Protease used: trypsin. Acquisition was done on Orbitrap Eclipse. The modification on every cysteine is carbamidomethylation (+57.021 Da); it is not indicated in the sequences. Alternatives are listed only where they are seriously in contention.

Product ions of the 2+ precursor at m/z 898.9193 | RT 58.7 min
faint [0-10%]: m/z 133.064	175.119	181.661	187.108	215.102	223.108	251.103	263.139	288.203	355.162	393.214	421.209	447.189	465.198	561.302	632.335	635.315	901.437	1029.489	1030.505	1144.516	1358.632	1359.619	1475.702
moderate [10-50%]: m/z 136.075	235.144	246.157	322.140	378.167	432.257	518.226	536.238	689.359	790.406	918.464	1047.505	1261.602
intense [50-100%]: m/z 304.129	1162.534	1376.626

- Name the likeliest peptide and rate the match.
  ASYVDVDEQTGAESVAR
Assignment confidence: confident

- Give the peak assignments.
  175.119 = y1, 246.157 = y2, 432.257 = y4, 561.302 = y5, 632.335 = y6, 689.359 = y7, 790.406 = y8, 918.464 = y9, 1047.505 = y10, 1162.534 = y11, 1261.602 = y12, 1376.626 = y13, 1475.702 = y14, 322.140 = b3, 421.209 = b4, 536.238 = b5, 901.437 = y9-NH3, 1029.489 = y10-H2O, 1144.516 = y11-H2O, 1358.632 = y13-H2O, 1359.619 = y13-NH3, 304.129 = b3-H2O, 518.226 = b5-H2O, 393.214 = a4, 187.108 = int. SV, 215.102 = int. VD, 223.108 = int. SY-CO, 235.144 = int. YV-CO, 251.103 = int. SY, 263.139 = int. YV, 378.167 = int. YVD, 465.198 = int. SYVD, 136.075 = Imm-Y

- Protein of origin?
  Mycocerosic acid synthase-like polyketide synthase (pks5, O53901), residues 1360 to 1376.